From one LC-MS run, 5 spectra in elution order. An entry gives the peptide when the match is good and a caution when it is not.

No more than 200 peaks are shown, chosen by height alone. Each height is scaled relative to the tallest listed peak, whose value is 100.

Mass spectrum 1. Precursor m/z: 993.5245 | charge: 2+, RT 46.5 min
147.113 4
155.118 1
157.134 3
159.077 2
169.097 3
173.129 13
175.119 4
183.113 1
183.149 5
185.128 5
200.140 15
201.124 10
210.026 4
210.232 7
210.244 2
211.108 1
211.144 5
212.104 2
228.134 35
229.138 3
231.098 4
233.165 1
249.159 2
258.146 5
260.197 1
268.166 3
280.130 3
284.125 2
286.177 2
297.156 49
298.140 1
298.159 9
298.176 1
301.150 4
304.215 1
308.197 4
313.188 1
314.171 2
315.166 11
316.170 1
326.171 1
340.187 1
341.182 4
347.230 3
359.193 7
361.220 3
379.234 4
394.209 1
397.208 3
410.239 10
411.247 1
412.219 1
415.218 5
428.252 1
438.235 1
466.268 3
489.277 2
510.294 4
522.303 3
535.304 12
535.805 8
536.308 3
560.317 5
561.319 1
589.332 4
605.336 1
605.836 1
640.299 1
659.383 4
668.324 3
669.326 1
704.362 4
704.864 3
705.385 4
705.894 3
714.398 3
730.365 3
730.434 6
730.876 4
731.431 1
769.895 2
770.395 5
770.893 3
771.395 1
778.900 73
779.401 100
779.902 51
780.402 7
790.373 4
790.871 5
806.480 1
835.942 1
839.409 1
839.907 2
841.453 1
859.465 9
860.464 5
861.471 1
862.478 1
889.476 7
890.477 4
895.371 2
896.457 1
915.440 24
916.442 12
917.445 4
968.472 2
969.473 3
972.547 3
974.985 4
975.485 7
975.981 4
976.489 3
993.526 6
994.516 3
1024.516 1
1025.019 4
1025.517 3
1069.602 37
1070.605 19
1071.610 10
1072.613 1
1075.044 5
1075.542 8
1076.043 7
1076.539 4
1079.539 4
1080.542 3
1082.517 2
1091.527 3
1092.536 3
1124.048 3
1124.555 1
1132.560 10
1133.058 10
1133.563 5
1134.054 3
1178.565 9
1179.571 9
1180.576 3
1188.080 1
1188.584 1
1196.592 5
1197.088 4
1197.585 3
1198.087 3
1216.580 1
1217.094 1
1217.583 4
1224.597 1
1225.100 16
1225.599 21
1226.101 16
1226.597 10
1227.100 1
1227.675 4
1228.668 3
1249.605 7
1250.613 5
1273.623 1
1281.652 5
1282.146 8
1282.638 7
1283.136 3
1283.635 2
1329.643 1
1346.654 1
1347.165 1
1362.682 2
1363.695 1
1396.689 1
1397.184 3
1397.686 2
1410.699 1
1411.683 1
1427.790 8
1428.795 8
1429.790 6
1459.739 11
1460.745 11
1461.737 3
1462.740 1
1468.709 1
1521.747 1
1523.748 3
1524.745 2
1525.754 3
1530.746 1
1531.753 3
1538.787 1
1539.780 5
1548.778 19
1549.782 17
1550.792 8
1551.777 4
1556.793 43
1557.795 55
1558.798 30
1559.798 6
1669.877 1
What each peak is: y(1) = 147.113, y(2) = 260.197, y(3) = 347.230, y(5) = 589.332, y(8) = 889.476, y(10) = 1091.527, y(11) = 1178.565, y(12) = 1249.605, y(13) = 1362.682, y(14) = 1459.739, y(15) = 1556.793, y(15)++ = 778.900, y(16) = 1669.877, b(2) = 228.134, b(3) = 315.166, b(4) = 428.252, b(8) = 806.480, y(15)-H2O = 1538.787, y(15)-H2O++ = 769.895, b(2)-NH3 = 211.108, b(3)-H2O = 297.156, b(3)-NH3 = 298.140, b(4)-H2O = 410.239, a(2) = 200.140, internal-SLP = 298.176, internal-SNV = 301.150, internal-LPP = 308.197, internal-LASS = 359.193, internal-PPLA = 379.234, internal-PPLAS = 466.268, b(2) iso1 = 229.138, b(3)-H2O iso1 = 298.159, b(3) iso1 = 316.170, b(4)-H2O iso1 = 411.247, y(15)-H2O++ iso1 = 770.395, y(15)-H2O++ iso2 = 770.893, y(15)-H2O++ iso3 = 771.395, y(15)++ iso1 = 779.401, y(15)++ iso2 = 779.902, y(15)++ iso3 = 780.402, y(8) iso1 = 890.477, y(10) iso1 = 1092.536, y(11) iso1 = 1179.571, y(11) iso2 = 1180.576, y(12) iso1 = 1250.613, y(13) iso1 = 1363.695, y(14) iso1 = 1460.745, y(14) iso2 = 1461.737, y(14) iso3 = 1462.740, y(15)-H2O iso1 = 1539.780, y(15) iso1 = 1557.795, y(15) iso2 = 1558.798, y(15) iso3 = 1559.798
Call: NLSLPPLASSDSNVNQSIK isolated at M+2 - confident

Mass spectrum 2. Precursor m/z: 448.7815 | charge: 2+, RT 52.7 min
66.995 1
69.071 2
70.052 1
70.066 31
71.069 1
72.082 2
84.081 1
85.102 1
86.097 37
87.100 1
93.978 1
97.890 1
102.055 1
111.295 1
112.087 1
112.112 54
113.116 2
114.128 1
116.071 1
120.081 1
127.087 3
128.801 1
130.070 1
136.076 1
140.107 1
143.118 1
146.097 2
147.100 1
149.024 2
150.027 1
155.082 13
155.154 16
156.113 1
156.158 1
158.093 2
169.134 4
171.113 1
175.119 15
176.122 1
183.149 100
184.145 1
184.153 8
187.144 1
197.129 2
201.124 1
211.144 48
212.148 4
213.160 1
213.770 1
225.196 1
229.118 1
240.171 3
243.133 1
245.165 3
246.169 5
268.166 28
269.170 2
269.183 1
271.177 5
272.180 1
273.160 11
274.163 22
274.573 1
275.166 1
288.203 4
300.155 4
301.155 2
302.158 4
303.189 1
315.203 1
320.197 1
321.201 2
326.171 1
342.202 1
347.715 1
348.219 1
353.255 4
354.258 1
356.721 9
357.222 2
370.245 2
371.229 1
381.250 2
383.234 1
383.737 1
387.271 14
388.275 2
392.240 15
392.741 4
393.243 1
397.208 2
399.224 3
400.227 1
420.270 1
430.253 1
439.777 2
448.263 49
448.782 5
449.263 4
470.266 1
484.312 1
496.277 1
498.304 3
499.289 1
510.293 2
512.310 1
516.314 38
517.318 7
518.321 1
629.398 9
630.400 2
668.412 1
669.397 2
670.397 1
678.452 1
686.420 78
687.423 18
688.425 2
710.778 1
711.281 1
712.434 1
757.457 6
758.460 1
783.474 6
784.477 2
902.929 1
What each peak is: y(1) = 175.119, y(2) = 288.203, y(3) = 387.271, y(4) = 516.314, y(5) = 629.398, y(5)++ = 315.203, y(6) = 686.420, y(7) = 757.457, b(1) = 140.107, b(2) = 211.144, b(3) = 268.166, b(4) = 381.250, b(5) = 510.293, y(1)-NH3 = 158.093, y(2)-NH3 = 271.177, y(3)-NH3 = 370.245, y(4)-H2O = 498.304, y(4)-NH3 = 499.289, y(6)-H2O = 668.412, y(6)-NH3 = 669.397, a(1) = 112.112, a(2) = 183.149, a(3) = 240.171, a(4) = 353.255, precursor-H2O++ = 439.777, precursor++ = 448.782, internal-GI-CO = 143.118, internal-GI = 171.113, internal-EV-CO = 201.124, internal-VL = 213.160, internal-EV = 229.118, internal-IE = 243.133, internal-GIE = 300.155, internal-IEV = 342.202, internal-GIEV = 399.224, Imm-V = 72.082, Imm-L/I = 86.097, Imm-E = 102.055, Imm-R-NH3 = 112.087, Imm-L/I iso1 = 87.100, a(1) iso1 = 113.116, y(1) iso1 = 176.122, a(2) iso1 = 184.153, b(2) iso1 = 212.148, b(3) iso1 = 269.170, y(2)-NH3 iso1 = 272.180, a(4) iso1 = 354.258, y(3) iso1 = 388.275, internal-GIEV iso1 = 400.227, y(4) iso1 = 517.318, y(4) iso2 = 518.321, y(5) iso1 = 630.400, y(6)-NH3 iso1 = 670.397, y(6) iso1 = 687.423, y(6) iso2 = 688.425, y(7) iso1 = 758.460
Call: [Delta:H(2)C(2)]-IAGIEVLR - possible; alternatively [Delta:H(2)C(2)]-IAGLEVLR - unlikely
The sequence fits with Ile and with Leu.

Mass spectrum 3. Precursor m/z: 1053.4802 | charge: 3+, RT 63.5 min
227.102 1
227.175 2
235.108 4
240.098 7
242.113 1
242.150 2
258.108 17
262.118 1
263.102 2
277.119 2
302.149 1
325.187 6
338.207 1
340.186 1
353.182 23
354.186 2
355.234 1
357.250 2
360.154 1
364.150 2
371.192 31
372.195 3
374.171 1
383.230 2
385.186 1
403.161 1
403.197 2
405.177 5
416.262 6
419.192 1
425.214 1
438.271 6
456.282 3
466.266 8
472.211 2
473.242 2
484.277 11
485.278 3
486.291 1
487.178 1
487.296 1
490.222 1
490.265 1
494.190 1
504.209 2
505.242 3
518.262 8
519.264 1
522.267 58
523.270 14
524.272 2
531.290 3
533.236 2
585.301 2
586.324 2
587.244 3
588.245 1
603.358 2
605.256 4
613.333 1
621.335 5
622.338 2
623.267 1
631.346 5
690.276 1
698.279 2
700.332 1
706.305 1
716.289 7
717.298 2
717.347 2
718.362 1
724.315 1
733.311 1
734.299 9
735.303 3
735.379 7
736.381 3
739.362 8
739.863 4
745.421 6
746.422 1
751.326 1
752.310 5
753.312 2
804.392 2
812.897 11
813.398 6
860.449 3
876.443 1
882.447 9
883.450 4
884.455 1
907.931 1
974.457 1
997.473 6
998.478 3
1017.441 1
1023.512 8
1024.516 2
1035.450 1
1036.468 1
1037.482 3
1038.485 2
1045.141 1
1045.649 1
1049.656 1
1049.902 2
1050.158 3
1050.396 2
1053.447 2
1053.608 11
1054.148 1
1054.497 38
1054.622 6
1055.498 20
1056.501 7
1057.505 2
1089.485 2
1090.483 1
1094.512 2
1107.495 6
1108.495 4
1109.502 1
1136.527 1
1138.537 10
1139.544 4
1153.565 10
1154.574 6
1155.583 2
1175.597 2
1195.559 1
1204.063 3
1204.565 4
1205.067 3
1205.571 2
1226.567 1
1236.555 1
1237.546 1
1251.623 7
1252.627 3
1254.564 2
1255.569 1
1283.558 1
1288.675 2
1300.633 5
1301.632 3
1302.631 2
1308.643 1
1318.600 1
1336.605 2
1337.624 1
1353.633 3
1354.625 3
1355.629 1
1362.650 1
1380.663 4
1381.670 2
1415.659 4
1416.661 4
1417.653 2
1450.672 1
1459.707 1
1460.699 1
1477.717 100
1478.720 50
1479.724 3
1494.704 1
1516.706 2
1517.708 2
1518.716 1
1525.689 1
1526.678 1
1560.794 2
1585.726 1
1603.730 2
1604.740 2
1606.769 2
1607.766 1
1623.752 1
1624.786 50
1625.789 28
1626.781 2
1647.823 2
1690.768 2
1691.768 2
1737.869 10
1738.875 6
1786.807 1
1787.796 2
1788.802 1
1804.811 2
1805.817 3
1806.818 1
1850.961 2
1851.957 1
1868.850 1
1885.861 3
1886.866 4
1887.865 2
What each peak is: y(3) = 425.214, y(4) = 522.267, y(5) = 621.335, y(6) = 735.379, y(7) = 882.447, y(8) = 997.473, y(10) = 1153.565, y(11) = 1300.633, y(12) = 1415.659, y(13) = 1516.706, y(14) = 1603.730, y(15) = 1690.768, y(16) = 1804.811, y(22)++ = 1204.063, b(2) = 263.102, b(3) = 364.150, b(6) = 623.267, b(7) = 752.310, b(13) = 1354.625, y(4)-NH3 = 505.242, y(10)-NH3 = 1136.527, y(14)-H2O = 1585.726, y(16)-H2O = 1786.807, y(16)-NH3 = 1787.796, y(22)-NH3++ = 1195.559, b(4)-H2O = 403.161, b(5)-H2O = 504.209, b(6)-H2O = 605.256, b(7)-H2O = 734.299, b(10)-H2O = 1035.450, b(13)-H2O = 1336.605, a(2) = 235.108, a(7) = 724.315, internal-PGF = 302.149, internal-PGFT = 403.197, internal-DFVG = 419.192, y(4) iso1 = 523.270, y(4) iso2 = 524.272, y(5) iso1 = 622.338, b(7)-H2O iso1 = 735.303, y(6) iso1 = 736.381, b(7) iso1 = 753.312, y(7) iso1 = 883.450, y(7) iso2 = 884.455, y(8) iso1 = 998.478, y(10) iso1 = 1154.574, y(10) iso2 = 1155.583, y(22)++ iso1 = 1204.565, y(22)++ iso2 = 1205.067, y(22)++ iso3 = 1205.571, y(11) iso1 = 1301.632, y(11) iso2 = 1302.631, b(13) iso1 = 1355.629, y(12) iso1 = 1416.661, y(12) iso2 = 1417.653, y(13) iso1 = 1517.708, y(13) iso2 = 1518.716, y(14) iso1 = 1604.740, y(15) iso1 = 1691.768, y(16)-NH3 iso1 = 1788.802, y(16) iso1 = 1805.817, y(16) iso2 = 1806.818
Call: N[Deamidated]FTGTTEPGFTSINSSTDFVGDFNVPSYR - probable

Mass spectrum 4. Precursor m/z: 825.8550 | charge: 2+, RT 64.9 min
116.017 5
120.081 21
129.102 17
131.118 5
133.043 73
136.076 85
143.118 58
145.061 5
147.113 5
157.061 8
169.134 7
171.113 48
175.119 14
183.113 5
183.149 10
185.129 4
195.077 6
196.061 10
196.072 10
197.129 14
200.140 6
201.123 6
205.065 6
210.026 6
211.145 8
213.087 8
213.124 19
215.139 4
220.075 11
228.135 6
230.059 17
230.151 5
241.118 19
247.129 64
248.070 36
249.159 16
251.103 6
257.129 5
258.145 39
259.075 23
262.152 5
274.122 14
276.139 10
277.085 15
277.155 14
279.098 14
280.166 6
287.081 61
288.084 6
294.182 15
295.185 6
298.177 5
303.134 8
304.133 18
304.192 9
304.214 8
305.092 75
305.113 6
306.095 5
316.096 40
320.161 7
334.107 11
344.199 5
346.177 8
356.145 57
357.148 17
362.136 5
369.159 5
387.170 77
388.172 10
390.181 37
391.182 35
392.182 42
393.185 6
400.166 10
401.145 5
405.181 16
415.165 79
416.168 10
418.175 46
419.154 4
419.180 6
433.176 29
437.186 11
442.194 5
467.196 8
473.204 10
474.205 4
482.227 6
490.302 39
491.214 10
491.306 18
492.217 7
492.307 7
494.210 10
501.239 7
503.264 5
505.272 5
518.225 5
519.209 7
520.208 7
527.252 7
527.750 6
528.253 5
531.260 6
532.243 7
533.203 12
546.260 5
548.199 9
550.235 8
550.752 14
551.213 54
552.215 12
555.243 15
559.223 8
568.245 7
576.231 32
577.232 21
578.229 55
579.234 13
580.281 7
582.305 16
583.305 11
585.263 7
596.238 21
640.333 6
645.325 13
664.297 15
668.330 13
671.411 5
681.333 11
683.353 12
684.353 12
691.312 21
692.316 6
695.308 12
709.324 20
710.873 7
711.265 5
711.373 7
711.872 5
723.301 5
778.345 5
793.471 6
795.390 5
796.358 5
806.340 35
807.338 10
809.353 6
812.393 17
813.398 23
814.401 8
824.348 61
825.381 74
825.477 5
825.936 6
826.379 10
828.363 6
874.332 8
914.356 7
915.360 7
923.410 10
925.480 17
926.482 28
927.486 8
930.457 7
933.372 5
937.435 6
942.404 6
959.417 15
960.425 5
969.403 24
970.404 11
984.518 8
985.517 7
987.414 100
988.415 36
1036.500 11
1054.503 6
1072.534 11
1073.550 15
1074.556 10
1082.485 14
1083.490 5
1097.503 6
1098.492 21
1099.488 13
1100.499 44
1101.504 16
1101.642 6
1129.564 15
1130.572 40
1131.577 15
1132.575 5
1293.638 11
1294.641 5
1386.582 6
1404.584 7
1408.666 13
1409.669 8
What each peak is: y(2) = 247.129, y(5) = 551.213, y(6) = 664.297, b(2) = 277.085, b(3) = 334.107, b(4) = 433.176, b(5) = 596.238, b(6) = 709.324, b(8) = 987.414, b(9) = 1100.499, b(12) = 1404.584, y(5)-H2O = 533.203, y(7)-H2O = 809.353, b(2)-CH4SO = 213.087, b(2)-H2O = 259.075, b(3)-H2O = 316.096, b(4)-H2O = 415.165, b(5)-CH4SO = 532.243, b(5)-H2O = 578.229, b(6)-CH4SO = 645.325, b(6)-H2O = 691.312, b(7)-H2O = 806.340, b(8)-CH4SO = 923.410, b(8)-H2O = 969.403, b(9)-CH4SO = 1036.500, b(9)-H2O = 1082.485, b(12)-H2O = 1386.582, a(4) = 405.181, a(5) = 568.245, a(6) = 681.333, a(8) = 959.417, internal-SGL = 258.145, internal-C[Carbamidomethyl]SG-H2O = 287.081, internal-M[Oxidation]GV = 304.133, internal-C[Carbamidomethyl]SG = 305.092, internal-GVY = 320.161, internal-YLD = 392.182, internal-IC[Carbamidomethyl]SG = 418.175, internal-YIC[Carbamidomethyl] = 437.186, internal-M[Oxidation]GVY = 467.196, internal-DYIC[Carbamidomethyl] = 552.215, internal-YLDY = 555.243, Imm-C(cam) = 133.043, Imm-Y = 136.076, internal-C[Carbamidomethyl]SG-H2O iso1 = 288.084, internal-C[Carbamidomethyl]SG iso1 = 306.095, internal-YLD iso1 = 393.185, b(4)-H2O iso1 = 416.168, internal-IC[Carbamidomethyl]SG iso1 = 419.180, b(5)-H2O iso1 = 579.234, b(6)-H2O iso1 = 692.316, b(7)-H2O iso1 = 807.338, a(8) iso1 = 960.425, b(8)-H2O iso1 = 970.404, b(8) iso1 = 988.415, b(9)-H2O iso1 = 1083.490, b(9) iso1 = 1101.504
Call: EM[Oxidation]GVYLDYIC[Carbamidomethyl]SGLS[Formyl] - probable

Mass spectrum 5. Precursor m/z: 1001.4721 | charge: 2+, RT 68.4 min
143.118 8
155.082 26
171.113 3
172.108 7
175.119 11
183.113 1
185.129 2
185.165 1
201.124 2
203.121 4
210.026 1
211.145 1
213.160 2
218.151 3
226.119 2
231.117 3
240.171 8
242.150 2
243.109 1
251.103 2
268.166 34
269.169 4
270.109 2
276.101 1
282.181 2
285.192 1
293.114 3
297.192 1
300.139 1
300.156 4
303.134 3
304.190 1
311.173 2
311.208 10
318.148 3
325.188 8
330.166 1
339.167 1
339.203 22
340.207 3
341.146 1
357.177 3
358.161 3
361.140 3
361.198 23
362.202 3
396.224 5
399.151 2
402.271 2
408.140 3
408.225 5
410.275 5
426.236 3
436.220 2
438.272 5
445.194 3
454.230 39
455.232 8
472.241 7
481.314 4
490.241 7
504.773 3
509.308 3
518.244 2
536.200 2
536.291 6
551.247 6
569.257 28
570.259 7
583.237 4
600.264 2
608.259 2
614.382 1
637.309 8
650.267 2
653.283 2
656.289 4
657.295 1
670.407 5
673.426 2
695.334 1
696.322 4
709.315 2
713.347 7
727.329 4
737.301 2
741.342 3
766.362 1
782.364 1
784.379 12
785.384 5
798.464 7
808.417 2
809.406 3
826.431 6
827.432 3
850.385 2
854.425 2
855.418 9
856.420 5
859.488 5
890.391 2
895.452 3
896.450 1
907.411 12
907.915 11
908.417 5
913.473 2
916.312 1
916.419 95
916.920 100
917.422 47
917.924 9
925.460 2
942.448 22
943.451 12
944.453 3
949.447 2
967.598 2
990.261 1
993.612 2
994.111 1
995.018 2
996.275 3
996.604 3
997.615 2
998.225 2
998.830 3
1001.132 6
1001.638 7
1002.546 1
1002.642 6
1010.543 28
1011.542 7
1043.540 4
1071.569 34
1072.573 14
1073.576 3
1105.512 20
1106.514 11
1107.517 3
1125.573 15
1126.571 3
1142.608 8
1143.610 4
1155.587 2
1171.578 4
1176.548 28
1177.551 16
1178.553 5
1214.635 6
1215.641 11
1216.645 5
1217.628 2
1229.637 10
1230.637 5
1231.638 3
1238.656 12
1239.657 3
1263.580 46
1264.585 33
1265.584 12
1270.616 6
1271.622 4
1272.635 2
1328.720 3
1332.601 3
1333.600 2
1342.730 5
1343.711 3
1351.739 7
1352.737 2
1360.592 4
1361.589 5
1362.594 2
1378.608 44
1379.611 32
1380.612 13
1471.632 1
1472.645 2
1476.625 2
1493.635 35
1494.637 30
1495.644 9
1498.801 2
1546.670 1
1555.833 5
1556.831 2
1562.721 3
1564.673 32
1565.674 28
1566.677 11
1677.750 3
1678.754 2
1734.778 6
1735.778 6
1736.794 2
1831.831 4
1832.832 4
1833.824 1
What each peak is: y(1) = 175.119, y(2) = 361.198, y(3) = 490.241, y(4) = 637.309, y(5) = 784.379, y(6) = 855.418, y(7) = 942.448, y(8) = 1105.512, y(9) = 1176.548, y(10) = 1263.580, y(11) = 1378.608, y(12) = 1493.635, y(13) = 1564.673, y(14) = 1677.750, y(15) = 1734.778, y(16) = 1831.831, y(16)++ = 916.419, b(2) = 171.113, b(3) = 268.166, b(4) = 325.188, b(5) = 438.272, b(6) = 509.308, y(5)-H2O = 766.362, y(11)-H2O = 1360.592, y(11)-NH3 = 1361.589, y(13)-H2O = 1546.670, y(16)-H2O++ = 907.411, a(2) = 143.118, a(3) = 240.171, a(4) = 297.192, a(5) = 410.275, a(6) = 481.314, internal-PG = 155.082, internal-LA = 185.129, internal-IP = 211.145, internal-GLA = 242.150, internal-YS = 251.103, internal-LAD = 300.156, internal-PGLA = 339.203, internal-GLAD = 357.177, internal-PGLAD = 454.230, internal-PGLADN[Deamidated] = 569.257, b(3) iso1 = 269.169, internal-PGLA iso1 = 340.207, y(2) iso1 = 362.202, internal-PGLAD iso1 = 455.232, internal-PGLADN[Deamidated] iso1 = 570.259, y(5) iso1 = 785.384, y(6) iso1 = 856.420, y(16)-H2O++ iso1 = 907.915, y(16)-H2O++ iso2 = 908.417, y(16)++ iso1 = 916.920, y(16)++ iso2 = 917.422, y(16)++ iso3 = 917.924, y(7) iso1 = 943.451, y(7) iso2 = 944.453, y(8) iso1 = 1106.514, y(8) iso2 = 1107.517, y(9) iso1 = 1177.551, y(9) iso2 = 1178.553, y(10) iso1 = 1264.585, y(10) iso2 = 1265.584, y(11)-NH3 iso1 = 1362.594, y(11) iso1 = 1379.611, y(11) iso2 = 1380.612, y(12) iso1 = 1494.637, y(12) iso2 = 1495.644, y(13) iso1 = 1565.674, y(13) iso2 = 1566.677, y(14) iso1 = 1678.754, y(15) iso1 = 1735.778, y(15) iso2 = 1736.794, y(16) iso1 = 1832.832, y(16) iso2 = 1833.824
Call: GIPGLADN[Deamidated]SAYSAFFEWR - confident

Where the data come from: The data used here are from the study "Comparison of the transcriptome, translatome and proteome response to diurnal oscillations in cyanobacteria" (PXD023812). The sample analysed here came from Synechocystis sp. PCC 6803 substr. GT-I. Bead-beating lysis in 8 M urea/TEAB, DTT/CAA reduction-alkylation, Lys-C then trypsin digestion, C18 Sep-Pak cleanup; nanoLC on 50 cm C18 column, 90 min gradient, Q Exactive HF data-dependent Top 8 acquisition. Conditions of this sample: strain: PCC 6803 substrain GT-I; material: cells; medium: BG-11; setting: turbidostat photobioreactor, artificial day-night light regime, 7% CO2. Proteolytic enzyme: trypsin. The spectra come from Q Exactive HF, and fragmentation was by HCD.